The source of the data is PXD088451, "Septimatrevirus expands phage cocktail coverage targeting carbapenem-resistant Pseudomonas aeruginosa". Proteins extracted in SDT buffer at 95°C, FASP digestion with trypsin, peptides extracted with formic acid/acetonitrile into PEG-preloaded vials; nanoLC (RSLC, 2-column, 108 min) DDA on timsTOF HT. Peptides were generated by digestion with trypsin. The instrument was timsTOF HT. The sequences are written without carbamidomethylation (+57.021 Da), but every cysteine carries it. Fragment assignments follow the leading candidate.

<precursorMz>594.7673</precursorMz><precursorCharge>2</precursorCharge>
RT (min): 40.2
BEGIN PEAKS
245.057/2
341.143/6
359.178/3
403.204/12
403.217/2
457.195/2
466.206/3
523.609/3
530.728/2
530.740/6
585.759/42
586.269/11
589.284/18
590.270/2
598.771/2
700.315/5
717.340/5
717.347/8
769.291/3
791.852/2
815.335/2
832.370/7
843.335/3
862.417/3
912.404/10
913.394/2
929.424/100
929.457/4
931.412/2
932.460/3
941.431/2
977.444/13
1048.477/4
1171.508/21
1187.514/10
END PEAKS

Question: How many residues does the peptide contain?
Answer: The peptide has 10 residues.

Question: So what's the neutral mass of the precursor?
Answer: It comes to 1187.520 Da, via (m/z − 1.00728) × 2.

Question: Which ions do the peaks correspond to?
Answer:
- y4, 403.204
- y5, 589.284
- y6, 717.340
- y6++, 359.178
- y7, 832.370
- y8, 929.424
- y9++, 530.740
- b7, 843.335
- y6-NH3, 700.315
- y7-NH3, 815.335
- y8-NH3, 912.404
- b6-NH3, 769.291
- prec-H2O++, 585.759
- internal-PDQ, 341.143

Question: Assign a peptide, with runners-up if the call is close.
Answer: QMPDQWGGNR - very high, 99%

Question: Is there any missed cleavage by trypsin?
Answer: No site was missed.